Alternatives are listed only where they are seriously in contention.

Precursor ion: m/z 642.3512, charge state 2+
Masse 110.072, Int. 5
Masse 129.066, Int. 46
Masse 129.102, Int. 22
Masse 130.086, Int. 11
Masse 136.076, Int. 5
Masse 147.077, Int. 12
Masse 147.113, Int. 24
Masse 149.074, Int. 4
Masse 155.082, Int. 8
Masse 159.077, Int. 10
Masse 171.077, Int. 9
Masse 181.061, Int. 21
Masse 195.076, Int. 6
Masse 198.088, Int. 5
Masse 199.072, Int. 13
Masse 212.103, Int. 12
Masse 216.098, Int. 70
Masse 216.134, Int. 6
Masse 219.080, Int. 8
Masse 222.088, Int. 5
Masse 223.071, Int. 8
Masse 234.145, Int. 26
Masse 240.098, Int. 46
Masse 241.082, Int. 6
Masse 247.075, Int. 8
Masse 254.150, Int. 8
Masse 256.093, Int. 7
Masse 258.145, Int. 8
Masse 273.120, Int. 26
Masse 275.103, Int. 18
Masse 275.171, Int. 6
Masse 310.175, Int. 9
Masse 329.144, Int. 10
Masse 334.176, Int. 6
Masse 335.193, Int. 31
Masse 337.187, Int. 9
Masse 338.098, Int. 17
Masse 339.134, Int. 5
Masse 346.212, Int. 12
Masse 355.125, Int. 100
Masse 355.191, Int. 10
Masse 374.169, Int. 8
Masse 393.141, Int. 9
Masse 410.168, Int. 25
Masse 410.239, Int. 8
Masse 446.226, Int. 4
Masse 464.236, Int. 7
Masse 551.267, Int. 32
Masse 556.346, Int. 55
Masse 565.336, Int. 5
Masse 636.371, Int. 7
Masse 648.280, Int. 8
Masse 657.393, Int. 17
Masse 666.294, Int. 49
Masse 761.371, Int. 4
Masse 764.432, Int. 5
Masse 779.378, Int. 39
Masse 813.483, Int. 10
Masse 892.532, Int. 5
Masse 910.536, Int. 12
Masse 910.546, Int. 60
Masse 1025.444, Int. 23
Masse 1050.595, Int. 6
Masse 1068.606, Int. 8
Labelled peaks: 129.102 is y1-H2O, 130.086 is y1-NH3, 147.113 is y1, 198.088 is b2-H2O, 199.072 is b2-NH3, 216.098 is b2, 254.150 is PGV internal, 256.093 is b3-NH3, 258.145 is y2-NH3, 273.120 is b3, 275.171 is y2, 346.212 is y3, 374.169 is b4, 410.239 is PLAQ internal, 556.346 is y5, 565.336 is PGVTPL internal, 657.393 is y6, 813.483 is y8, 892.532 is y9-H2O, 910.536 is y9, 1050.595 is y11-H2O, 1068.606 is y11
Top candidate: SQGTPGVTPLAQK (high)
Modified residues: none
Chemical formula: C55H94N16O19
Precursor mass error: -0.2 ppm
Explained intensity: 32%
Bonds covered: 9 of 12
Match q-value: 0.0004
Measured neutral mass: 1282.688 Da
Order not shown by the fragments: S1-Q2, G6-V7, P9-L10

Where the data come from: Species listed for the study: Spodoptera frugiperda and Trichoplusia ni. The sample: strain: Sf21; material: cells; extract: tryptic peptides, high pH reversed-phase prefractionated; method: MaxQuant Andromeda peak list, HCD FTMS. The protein sample was treated with trypsin for digestion. Fragments with a clear isotope pattern were recalculated as singly charged ions.